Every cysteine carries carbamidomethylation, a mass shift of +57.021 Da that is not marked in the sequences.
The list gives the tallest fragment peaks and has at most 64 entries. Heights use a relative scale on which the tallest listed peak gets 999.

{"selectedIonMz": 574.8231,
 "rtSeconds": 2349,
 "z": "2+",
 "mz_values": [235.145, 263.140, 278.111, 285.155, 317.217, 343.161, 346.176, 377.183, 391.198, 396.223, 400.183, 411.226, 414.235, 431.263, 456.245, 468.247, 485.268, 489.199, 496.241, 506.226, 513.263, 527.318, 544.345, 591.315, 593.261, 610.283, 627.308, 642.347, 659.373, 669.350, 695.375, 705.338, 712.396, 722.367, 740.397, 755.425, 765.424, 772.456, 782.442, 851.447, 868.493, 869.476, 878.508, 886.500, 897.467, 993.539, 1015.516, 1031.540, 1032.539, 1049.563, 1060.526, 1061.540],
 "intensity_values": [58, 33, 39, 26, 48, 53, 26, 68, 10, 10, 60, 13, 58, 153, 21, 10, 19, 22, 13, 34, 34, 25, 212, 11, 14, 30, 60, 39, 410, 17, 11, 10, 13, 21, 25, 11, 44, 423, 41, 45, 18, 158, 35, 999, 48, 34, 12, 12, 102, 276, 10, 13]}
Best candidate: VYNLDINGLK
Assignment confidence: confident, 99%
Formula: C52H85N13O16
Mass error: +6.9 ppm
Ion assignments: a2 235.145, b2 263.140, internal ING 285.155, y3 317.217, internal NLD 343.161, b3 377.183, internal YNL 391.198, internal DING 400.183, y4-NH3 414.235, y4 431.263, internal NLDI 456.245, internal YNLD 506.226, y5-NH3 527.318, y5 544.345, y6-NH3 642.347, y6 659.373, y7-NH3 755.425, y7 772.456, y8-H2O 868.493, y8-NH3 869.476, y8 886.500, y9-NH3 1032.539, y9 1049.563

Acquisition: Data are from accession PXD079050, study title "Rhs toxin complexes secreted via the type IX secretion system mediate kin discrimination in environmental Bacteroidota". The sample was obtained from Chryseobacterium nematophagum. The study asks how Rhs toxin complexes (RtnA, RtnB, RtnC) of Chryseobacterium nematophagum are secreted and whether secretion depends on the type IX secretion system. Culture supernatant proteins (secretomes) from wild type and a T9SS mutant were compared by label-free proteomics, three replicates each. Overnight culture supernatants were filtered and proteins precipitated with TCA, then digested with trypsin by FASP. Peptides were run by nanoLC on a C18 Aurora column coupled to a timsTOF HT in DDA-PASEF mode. Sample conditions: material: culture supernatant (secreted proteins); genotype: wild type; time: overnight culture; extract: TCA precipitation. The digest was prepared with trypsin. Measurements were performed with timsTOF HT as the instrument.